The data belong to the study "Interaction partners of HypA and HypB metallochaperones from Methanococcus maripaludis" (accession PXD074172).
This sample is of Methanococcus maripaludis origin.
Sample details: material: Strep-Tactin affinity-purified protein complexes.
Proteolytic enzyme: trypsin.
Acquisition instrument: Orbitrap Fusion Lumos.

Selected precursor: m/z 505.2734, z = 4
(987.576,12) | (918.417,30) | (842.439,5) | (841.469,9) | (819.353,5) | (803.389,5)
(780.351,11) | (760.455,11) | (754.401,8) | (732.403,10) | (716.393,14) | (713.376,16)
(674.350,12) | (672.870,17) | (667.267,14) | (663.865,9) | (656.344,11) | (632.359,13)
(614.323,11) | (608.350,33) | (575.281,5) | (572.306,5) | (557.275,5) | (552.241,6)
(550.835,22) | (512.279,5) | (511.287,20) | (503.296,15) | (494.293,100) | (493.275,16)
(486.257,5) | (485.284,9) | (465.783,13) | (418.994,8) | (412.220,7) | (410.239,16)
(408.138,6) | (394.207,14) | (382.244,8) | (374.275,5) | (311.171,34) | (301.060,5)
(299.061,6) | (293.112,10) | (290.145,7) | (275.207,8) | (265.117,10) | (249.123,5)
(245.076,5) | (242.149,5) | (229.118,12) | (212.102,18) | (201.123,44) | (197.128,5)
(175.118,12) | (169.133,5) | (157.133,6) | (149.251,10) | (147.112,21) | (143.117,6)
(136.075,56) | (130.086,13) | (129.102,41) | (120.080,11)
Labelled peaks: 147.11 = y1, 275.21 = y2, 374.28 = y3, 632.36 = y5, 760.46 = y6, 465.78 = y8 2+, 987.58 = y9, 494.29 = y9 2+, 550.84 = y10 2+, 608.35 = y11 2+, 672.87 = y12 2+, 754.40 = y13 2+, 197.13 = b2, 311.17 = b3, 410.24 = b4, 511.29 = b5, 674.35 = b6, 803.39 = b7, 918.42 = b8, 129.10 = y1-H2O, 130.09 = y1-NH3, 485.28 = y9-H2O 2+, 663.87 = y12-H2O 2+, 493.28 = b5-H2O, 656.34 = b6-H2O, 169.13 = a2, 382.24 = a4, 201.12 = int. VT, 212.10 = int. PN, 229.12 = int. DI, 245.08 = int. ED, 265.12 = int. TY, 293.11 = int. YE, 408.14 = int. YED, 412.22 = int. PNVT, 486.26 = int. KEEV, 575.28 = int. PNVTY, 136.08 = Y immonium
Assignment: VPNVTYEDIGGLKEEVKK (prob. 95%); PVNVTYEDIGGLKEEVKK (prob. 5%)
The peaks leave doubt about the order of one residue pair.
Calculated monoisotopic mass: 2017.0732 Da
Bonds covered: 14 of 17
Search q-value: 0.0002
Precursor neutral mass: 2017.064 Da